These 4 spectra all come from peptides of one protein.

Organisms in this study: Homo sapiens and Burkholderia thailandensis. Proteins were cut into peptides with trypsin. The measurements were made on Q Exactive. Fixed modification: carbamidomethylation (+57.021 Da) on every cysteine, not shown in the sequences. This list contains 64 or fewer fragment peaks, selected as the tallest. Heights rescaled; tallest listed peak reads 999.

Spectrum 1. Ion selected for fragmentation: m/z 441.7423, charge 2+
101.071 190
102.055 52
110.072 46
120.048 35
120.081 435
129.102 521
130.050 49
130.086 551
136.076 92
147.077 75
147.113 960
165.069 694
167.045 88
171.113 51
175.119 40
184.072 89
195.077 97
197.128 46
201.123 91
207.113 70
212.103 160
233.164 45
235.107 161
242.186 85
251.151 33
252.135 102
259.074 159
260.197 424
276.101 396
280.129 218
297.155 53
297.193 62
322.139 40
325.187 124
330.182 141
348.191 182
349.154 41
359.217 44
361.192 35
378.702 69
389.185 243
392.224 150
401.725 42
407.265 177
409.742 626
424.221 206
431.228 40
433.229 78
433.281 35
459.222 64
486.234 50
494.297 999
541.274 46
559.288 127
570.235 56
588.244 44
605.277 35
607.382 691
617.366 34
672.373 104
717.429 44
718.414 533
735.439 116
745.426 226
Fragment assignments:
494.297	y4
147.113	y1
607.382	y5
409.742	p-CH4SO^2
130.086	y1-NH3
718.414	y6-NH3
129.102	y1-H2O
120.081	F immonium
260.197	y2
276.101	b2
389.185	b3
101.071	Q immonium
348.191	int(ISF)
407.265	y3
235.107	int(SF)
212.103	b2-CH4SO
259.074	b2-NH3
330.182	int(ISF-H2O)
559.288	b5-CH4SO
325.187	b3-CH4SO
735.439	y6
672.373	b6-CH4SO
201.123	int(IS)
242.186	y2-H2O
433.229	p-NH3^2
207.113	int(SF-CO)
717.429	y6-H2O
359.217	y6-H2O^2
605.277	b5-H2O
120.048	a1
361.192	a3
Candidate sequences:
1. M(ox)QISFLK (confident)

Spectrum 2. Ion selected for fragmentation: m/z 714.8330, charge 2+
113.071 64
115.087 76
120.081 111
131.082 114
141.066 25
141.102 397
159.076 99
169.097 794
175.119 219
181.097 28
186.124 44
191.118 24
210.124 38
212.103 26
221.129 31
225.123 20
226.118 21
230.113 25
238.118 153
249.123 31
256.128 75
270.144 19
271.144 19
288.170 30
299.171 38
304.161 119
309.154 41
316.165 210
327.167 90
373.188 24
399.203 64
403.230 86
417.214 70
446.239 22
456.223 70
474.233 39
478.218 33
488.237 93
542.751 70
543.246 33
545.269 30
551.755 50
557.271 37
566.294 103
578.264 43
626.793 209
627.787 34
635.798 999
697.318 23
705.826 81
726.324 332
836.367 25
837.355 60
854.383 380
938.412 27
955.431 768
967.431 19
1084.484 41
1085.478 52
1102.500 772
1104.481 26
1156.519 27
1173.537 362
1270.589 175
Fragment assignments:
635.798	y10^2
169.097	int(PA)
1102.500	y8
955.431	y7
141.102	int(PA-CO)
854.383	y6
1173.537	y9
726.324	y5
175.119	y1
316.165	int(PAF)
626.793	y10-H2O^2
1270.589	y10
238.118	b3-H2O
304.161	y2
131.082	a2
120.081	F immonium
566.294	y4
159.076	b2
327.167	b4
403.230	y3
705.826	p-H2O^2
256.128	b3
417.214	int(TPAF)
456.223	b5-H2O
542.751	y8-H2O^2
837.355	y6-NH3
1085.478	y8-NH3
551.755	y8^2
578.264	y9-H2O^2
309.154	b4-H2O
1084.484	y8-H2O
474.233	b5
299.171	a4
557.271	b6-H2O
478.218	y7^2
249.123	int(FT)
221.129	int(FT-CO)
545.269	int(PAFTQ)
938.412	y7-NH3
1156.519	y9-NH3
212.103	int(TQ-H2O)
230.113	int(TQ)
836.367	y6-H2O
141.066	b2-H2O
446.239	a5
270.144	int(TPA)
Candidate sequences:
1. GTPAFTQCYVER (confident)

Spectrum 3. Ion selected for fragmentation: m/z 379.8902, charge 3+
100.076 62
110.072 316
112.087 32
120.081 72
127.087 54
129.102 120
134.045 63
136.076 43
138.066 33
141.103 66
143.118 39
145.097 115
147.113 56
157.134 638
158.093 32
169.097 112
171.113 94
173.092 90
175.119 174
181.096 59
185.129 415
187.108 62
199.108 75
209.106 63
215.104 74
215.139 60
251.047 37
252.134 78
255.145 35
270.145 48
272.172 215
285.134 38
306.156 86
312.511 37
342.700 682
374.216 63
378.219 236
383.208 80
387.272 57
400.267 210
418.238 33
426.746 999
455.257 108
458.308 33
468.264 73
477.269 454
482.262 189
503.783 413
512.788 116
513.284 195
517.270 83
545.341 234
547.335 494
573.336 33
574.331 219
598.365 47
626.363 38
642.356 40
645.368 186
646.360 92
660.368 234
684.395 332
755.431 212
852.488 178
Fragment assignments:
426.746	y7^2
342.700	y5^2
157.134	a2
547.335	y4
477.269	y8^2
185.129	b2
503.783	y9-H2O^2
684.395	y5
110.072	H immonium
378.219	y6^2
272.172	y2
755.431	y6
400.267	y3
852.488	y7
175.119	y1
512.788	y9^2
145.097	int(AT-CO)
169.097	int(PA)
171.113	int(TP-CO)
173.092	int(AT)
306.156	int(PAH)
252.134	int(ATP-H2O)
199.108	int(TP)
468.264	y8-H2O^2
120.081	F immonium
141.103	int(PA-CO)
374.216	p-NH3^3
181.096	int(TP-H2O)
270.145	int(ATP)
285.134	int(HF)
255.145	y2-NH3
112.087	R-NH3 immonium
158.093	y1-NH3
Candidate sequences:
1. LATPAHFKPR (confident)

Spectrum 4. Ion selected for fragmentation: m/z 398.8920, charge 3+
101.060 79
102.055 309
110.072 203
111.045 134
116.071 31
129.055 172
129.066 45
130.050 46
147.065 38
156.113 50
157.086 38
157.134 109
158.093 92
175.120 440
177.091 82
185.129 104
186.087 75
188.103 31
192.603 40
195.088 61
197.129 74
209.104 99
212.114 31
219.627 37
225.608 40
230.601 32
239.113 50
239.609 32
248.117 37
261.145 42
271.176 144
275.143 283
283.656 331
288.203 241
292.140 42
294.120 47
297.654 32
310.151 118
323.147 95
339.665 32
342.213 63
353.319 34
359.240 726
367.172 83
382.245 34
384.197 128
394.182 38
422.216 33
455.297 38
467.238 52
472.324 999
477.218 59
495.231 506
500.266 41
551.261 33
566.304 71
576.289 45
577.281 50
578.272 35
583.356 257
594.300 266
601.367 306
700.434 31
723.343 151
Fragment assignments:
472.324	y4
359.240	y3
495.231	b5
175.120	y1
102.055	E immonium
601.367	y5
594.300	b6
583.356	y5-H2O
288.203	y2
110.072	H immonium
723.343	b7
271.176	y2-NH3
310.151	b3
157.134	int(LA-CO)
185.129	int(LA)
209.104	int(AH)
323.147	int(HGQ)
158.093	y1-NH3
367.172	b4
186.087	int(GQ)
566.304	a6
342.213	y3-NH3
195.088	int(HG)
477.218	b5-H2O
467.238	a5
239.113	b5-H2O^2
576.289	b6-H2O
292.140	b3-H2O
455.297	y4-NH3
394.182	int(AHGQ)
248.117	b5^2
422.216	int(HGQV)
239.609	b5-NH3^2
297.654	b6^2
700.434	y6
Candidate sequences:
1. TAHGQVELALR (confident)

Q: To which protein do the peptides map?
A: L-ornithine 5-monooxygenase (pvdA, A0AAW9D659, Burkholderia thailandensis).

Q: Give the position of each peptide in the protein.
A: GTPAFTQCYVER (30-41), MQISFLK (58-64), TAHGQVELALR (338-348), LATPAHFKPR (400-409).

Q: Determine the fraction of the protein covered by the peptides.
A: 40 of 478 residues covered (8%).